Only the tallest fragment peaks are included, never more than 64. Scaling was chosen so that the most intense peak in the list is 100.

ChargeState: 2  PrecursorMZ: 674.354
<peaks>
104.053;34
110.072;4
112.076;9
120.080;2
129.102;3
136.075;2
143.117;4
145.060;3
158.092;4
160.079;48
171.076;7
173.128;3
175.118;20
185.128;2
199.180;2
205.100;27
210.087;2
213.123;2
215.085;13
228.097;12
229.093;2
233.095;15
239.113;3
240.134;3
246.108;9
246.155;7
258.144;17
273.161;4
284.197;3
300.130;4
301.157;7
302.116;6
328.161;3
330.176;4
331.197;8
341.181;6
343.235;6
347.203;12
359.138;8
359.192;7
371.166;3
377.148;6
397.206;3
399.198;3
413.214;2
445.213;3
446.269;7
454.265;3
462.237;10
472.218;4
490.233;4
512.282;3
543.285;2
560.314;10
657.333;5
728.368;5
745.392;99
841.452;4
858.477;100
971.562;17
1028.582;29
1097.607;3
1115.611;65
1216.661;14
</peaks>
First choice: MTSGLLANNVTAR (high)
PTMs: none
Theoretical neutral mass: 1346.6976 Da
Matched intensity: 82%
Bonds covered: 11 of 12
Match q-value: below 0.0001
Precursor neutral mass: 1346.693 Da
Peak assignments: 104.053: imm. M; 145.060: SG internal; 158.092: y1-NH3; 175.118: y1; 185.128: LA internal; 205.100: a2; 215.085: b2-H2O; 228.097: TSG-H2O internal; 229.093: NN internal; 233.095: b2; 240.134: SGL-H2O internal; 246.108: TSG internal; 246.155: y2; 258.144: SGL internal; 284.197: GLL internal; 300.130: ANN internal; 302.116: b3-H2O; 328.161: NNV internal; 330.176: y3-NH3; 347.203: y3; 359.138: b4-H2O; 359.192: TSGL internal; 377.148: b4; 399.198: ANNV internal; 413.214: LANN internal; 446.269: y4; 462.237: a5; 472.218: b5-H2O; 490.233: b5; 543.285: y5-NH3; 560.314: y5; 657.333: y6-NH3; 728.368: y7-NH3; 745.392: y7; 841.452: y8-NH3; 858.477: y8; 971.562: y9; 1028.582: y10; 1097.607: y11-H2O; 1115.611: y11; 1216.661: y12

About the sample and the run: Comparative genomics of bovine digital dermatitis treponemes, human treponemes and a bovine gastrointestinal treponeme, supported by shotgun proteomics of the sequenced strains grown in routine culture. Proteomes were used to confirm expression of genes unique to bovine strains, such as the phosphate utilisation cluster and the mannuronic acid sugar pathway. The sample: material: cell pellet. Digestion enzyme: trypsin. Acquired on Q Exactive.